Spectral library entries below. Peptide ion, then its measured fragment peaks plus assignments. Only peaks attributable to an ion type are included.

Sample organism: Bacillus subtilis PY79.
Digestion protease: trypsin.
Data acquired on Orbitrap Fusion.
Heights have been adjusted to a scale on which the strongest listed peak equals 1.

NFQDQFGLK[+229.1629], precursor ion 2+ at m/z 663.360
101.071|0.090 = imm(Q)
120.081|0.221 = imm(F)
230.170|1.000 = cleaved tag
234.124|0.276 = a2+
262.119|0.078 = b2+
376.276|0.772 = y1+
489.361|0.159 = y2+
546.383|0.554 = y3+
693.452|0.334 = y4+
804.483|0.098 = y5-NH3+
821.510|0.128 = y5+
936.536|0.182 = y6+
Confidence: 99%

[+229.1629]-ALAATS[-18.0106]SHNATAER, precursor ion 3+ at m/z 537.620
110.071|0.449 = imm(H)
175.119|0.230 = y1+
230.170|0.097 = cleaved tag
252.109|0.052 = internal HN
273.213|0.052 = a1+
287.135|0.050 = y2-NH3+
301.208|0.199 = b1+
358.173|0.047 = y3-NH3+
375.199|0.055 = y3+
386.297|0.067 = a2+
414.292|0.438 = b2+
457.334|0.074 = a3+
476.247|0.135 = y4+
485.330|1.000 = b3+
528.372|0.070 = a4+
547.285|0.335 = y5+
556.367|0.620 = b4+
629.420|0.052 = a5+
644.302|0.127 = y6-NH3+
657.415|0.157 = b5+
661.328|0.636 = y6+
708.426|0.157 = b6-H2O+
726.437|0.316 = b6+
785.473|0.057 = a7+
795.458|0.119 = b7-H2O+
798.387|0.229 = y7+
813.469|0.227 = b7+
885.419|0.091 = y8+
937.418|0.147 = y9-NH3+
954.441|0.453 = y9+
1064.571|0.093 = b9+
Confidence: 90%

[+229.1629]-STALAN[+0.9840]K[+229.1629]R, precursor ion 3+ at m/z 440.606
158.092|0.045 = y1-NH3+
175.119|0.184 = y1+
230.170|0.418 = cleaved tag
317.203|0.066 = b1+
418.251|0.135 = b2+
461.293|0.089 = a3+
489.288|0.369 = b3+
515.351|0.085 = y2-NH3+
532.378|1.000 = y2+
574.377|0.053 = a4+
602.373|0.199 = b4+
630.379|0.101 = y3-NH3+
647.405|0.165 = y3+
673.410|0.067 = b5+
701.416|0.047 = y4-NH3+
788.438|0.225 = b6+
1319.805|0.219 = precursor+
Confidence: 99%